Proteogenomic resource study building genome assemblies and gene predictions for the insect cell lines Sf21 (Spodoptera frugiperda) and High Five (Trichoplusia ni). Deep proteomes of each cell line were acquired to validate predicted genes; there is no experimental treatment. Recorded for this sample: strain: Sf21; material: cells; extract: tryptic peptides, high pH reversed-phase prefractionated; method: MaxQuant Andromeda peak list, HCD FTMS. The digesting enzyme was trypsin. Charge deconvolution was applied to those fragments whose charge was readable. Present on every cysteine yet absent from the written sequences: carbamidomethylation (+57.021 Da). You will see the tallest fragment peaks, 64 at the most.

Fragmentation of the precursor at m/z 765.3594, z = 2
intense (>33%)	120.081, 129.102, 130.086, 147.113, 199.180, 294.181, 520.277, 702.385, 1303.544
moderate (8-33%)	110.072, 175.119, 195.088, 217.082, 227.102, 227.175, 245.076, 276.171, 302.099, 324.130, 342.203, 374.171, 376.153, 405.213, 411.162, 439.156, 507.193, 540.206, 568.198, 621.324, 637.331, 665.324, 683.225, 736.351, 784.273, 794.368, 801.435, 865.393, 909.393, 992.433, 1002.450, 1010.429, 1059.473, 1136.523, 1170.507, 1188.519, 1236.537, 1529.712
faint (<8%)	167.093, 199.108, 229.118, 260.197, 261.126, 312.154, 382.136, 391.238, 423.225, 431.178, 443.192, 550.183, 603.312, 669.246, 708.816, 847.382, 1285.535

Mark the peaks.
147.113	y1 +K
294.181	y2 +F
423.225	y3 +E
520.277	y4 +P
621.324	y5 +T
736.351	y6 +D
865.393	y7 +E
1002.450	y8 +H
1059.473	y9 +G
1188.519	y10 +E
1303.544	y11 +D
708.816	y12^2+ +I
227.175	b2 +LI
342.203	b3 +D
665.324	b6 +EGH
794.368	b7 +E
909.393	b8 +D
1236.537	b11 +TPE
129.102	y1-18
130.086	y1-17
276.171	y2-18
405.213	y3-18
603.312	y5-18
847.382	y7-18
1170.507	y10-18
1285.535	y11-18
992.433	b9-18
199.180	a2
637.331	a6
1529.712	prec
167.093	internal GH-28
195.088	internal GH
199.108	internal TP
217.082	internal DT
227.102	internal PE
229.118	internal ID
245.076	internal DE
302.099	internal DEG
324.130	internal EGH
374.171	internal PEF
382.136	internal HED
439.156	internal DEGH
110.072	immonium H
120.081	immonium F

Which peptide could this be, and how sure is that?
{"LIDEGHEDTPEFK": 0.99}

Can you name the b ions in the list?
b2, b3, b6, b7, b8 and b11.